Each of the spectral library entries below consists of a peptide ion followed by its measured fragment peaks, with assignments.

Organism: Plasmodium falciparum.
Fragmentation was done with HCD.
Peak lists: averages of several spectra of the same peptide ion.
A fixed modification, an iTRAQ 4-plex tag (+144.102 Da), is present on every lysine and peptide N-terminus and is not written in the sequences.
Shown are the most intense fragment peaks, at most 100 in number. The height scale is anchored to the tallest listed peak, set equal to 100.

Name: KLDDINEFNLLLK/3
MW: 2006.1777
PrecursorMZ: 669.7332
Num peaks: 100
110.07 5
129.10 4
130.07 6
132.08 8
136.08 9
145.11 14 tag ion
148.90 4
148.91 6
148.93 8
148.93 4
159.09 5
181.06 5
185.06 4
228.18 4
231.11 4
246.19 7
274.19 4 y1-NH3
289.21 5
291.22 100 y1
301.20 6
323.21 39 b3++
379.73 6
380.73 91 b4++
388.27 10
390.28 4
402.25 7
403.30 4
404.30 95 y2
422.26 4
428.27 6
430.24 6
437.27 7 b5++
439.29 4
454.28 18
455.28 7
474.27 4
477.29 34
485.78 7 b6-NH3++
488.30 5
493.29 4
493.79 5
494.29 59 b6++
499.31 7
501.28 5
509.29 4
517.38 68 y3
525.32 6
544.81 18
545.27 4
548.33 29
549.81 5 b7-H2O++
550.30 8 b7-NH3++
557.34 9
557.81 5
558.31 13
558.81 77 b7++
580.85 15
597.28 9
609.35 5
609.83 11
614.36 4
616.35 5
617.34 4
618.34 14
623.83 4 b8-NH3++
624.37 11
626.36 9
630.47 36 y4
631.84 4
632.35 29 b8++
636.35 6
645.42 18 b3
647.40 14
653.38 5
655.38 4
658.38 4
662.33 8
664.06 6 precursor-NH3+++
680.85 10 b9-NH3++
688.87 4
689.37 29 b9++
702.36 4
710.37 7
727.48 6 y5-NH3
733.38 5
744.51 28 y5
745.91 9 b10++
760.44 21 b4
769.40 6
781.42 4
781.94 4
786.37 9
802.46 4
821.89 19
842.43 4
871.42 7
873.53 9 b5
891.58 7 y6
955.46 6
987.58 8 b6
Assignment confidence: almost certain

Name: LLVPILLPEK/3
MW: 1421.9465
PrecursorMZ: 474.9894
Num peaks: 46
145.11 4 tag ion
145.11 2
183.15 3 int PI-CO
199.11 5 int PE-CO
199.18 2
211.14 3 int PI
212.10 1
227.10 2 int PE
228.18 2
230.20 2 a1
246.19 1
250.15 1 y3-H2O++
258.16 3
258.19 9 b1
259.16 45 y3++
284.20 7
289.21 3
291.22 48 y1
315.70 2 y4++
324.23 2 int PIL
343.28 3 a2
369.28 2
371.28 38 b2
373.21 1
402.25 11 y2-H2O
418.26 2
420.26 28 y2
430.24 3
442.35 12 a3
469.35 4
470.35 100 b3
481.29 2
499.30 2 y3-H2O
515.31 6
517.31 89 y3
568.40 3
582.37 5
630.40 8 y4
652.49 3
678.48 2
681.49 14
701.45 1
729.44 2
743.48 1 y5
765.57 2 a6
793.57 7 b6
Assignment confidence: almost certain

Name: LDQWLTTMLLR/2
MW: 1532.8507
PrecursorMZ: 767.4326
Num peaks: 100
110.07 68
129.10 24
136.08 63
145.11 71 tag ion
157.10 11
158.09 13 y1-NH3
159.09 19 imm(W)
169.10 10
169.13 10
173.13 9
173.52 33
175.11 27
175.12 89 y1
183.15 19
184.07 20
185.09 11
187.07 14
187.11 19
199.11 24
199.18 10
200.14 9
201.09 11
201.12 13
211.01 18
211.14 17
212.10 26
213.09 10
215.14 28
216.10 10
227.18 12
228.13 28
228.18 16
229.12 11
229.16 28
230.20 27 a1
233.17 12
242.15 9
243.13 17
244.09 17
255.24 11
256.13 17
258.19 34 b1
271.18 15 y2-NH3
285.13 12
286.14 25
288.20 13 y2
291.22 70
298.14 10
301.20 10
310.21 12
313.15 10
314.13 31
326.17 12
357.18 12
362.69 21
373.22 100 b2
388.27 10
390.25 14
399.22 13
404.30 23
405.26 11
435.27 14
438.28 9
447.31 11
454.75 10
473.29 19 a3
492.30 15
492.77 9
501.28 79 b3
517.28 10
532.33 12 y4
558.31 10
577.83 18
633.38 24 y5
638.39 10
643.37 12
659.37 33 a4
682.41 21
687.36 33 b4
734.42 85 y6
758.42 17 precursor-H2O++
758.93 21 precursor-NH3++
790.42 25
800.44 20 b5
835.41 12
847.51 72 y7
869.52 9
901.50 10 b6
903.51 24
904.51 26
907.44 11
984.53 11 b7-H2O
1016.59 20
1020.51 11
1033.59 61 y8
1144.61 26 y9-NH3
1145.64 17
1161.65 55 y9
1276.67 65 y10
1389.76 60
Assignment confidence: almost certain